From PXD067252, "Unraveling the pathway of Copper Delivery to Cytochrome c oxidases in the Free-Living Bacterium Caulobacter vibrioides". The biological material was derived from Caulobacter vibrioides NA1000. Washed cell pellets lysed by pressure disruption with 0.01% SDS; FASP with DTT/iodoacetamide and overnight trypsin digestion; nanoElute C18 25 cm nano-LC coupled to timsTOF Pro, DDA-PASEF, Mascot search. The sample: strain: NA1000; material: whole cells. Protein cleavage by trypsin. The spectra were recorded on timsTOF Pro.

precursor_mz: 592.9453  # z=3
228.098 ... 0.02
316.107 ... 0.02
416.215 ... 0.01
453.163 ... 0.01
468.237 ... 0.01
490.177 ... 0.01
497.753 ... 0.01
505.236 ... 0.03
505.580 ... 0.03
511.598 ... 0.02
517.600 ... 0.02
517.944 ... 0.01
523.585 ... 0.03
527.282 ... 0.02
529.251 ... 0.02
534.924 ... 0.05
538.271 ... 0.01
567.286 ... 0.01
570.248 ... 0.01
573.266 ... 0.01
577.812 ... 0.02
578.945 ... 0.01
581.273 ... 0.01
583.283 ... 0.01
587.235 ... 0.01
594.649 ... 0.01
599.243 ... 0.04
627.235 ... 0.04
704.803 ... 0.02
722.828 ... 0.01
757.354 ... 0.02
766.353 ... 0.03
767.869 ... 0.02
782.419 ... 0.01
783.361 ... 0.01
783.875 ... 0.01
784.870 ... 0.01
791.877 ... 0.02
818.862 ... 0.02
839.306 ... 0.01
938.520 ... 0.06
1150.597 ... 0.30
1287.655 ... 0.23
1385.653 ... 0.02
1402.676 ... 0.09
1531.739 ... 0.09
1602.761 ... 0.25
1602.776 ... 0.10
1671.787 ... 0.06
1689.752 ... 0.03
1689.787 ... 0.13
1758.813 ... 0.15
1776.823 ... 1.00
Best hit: SSAEDHPDVEELHRR (99%)
Formula: C72H113N25O28 | Theoretical neutral mass: 1775.8187 Da | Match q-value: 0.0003 | From protein: Ferric uptake regulation protein (fur, A0A0H3C2M1) | Residues: 27-41 | Organism: Caulobacter vibrioides | Neutral mass: 1775.814 Da | Cleavage: one end was not made by the enzyme
Peak labels:
- 228.098: b3-H2O
- 490.177: b5
- 527.282: y8^2
- 534.924: y13^3
- 567.286: y9-NH3^2
- 599.243: a6
- 627.235: b6
- 757.354: y12-H2O^2
- 766.353: y12^2
- 839.306: b8
- 938.520: y7
- 1150.597: y9
- 1287.655: y10
- 1385.653: y11-NH3
- 1402.676: y11
- 1531.739: y12
- 1602.761: y13
- 1671.787: y14-H2O
- 1689.787: y14
- 1776.823: parent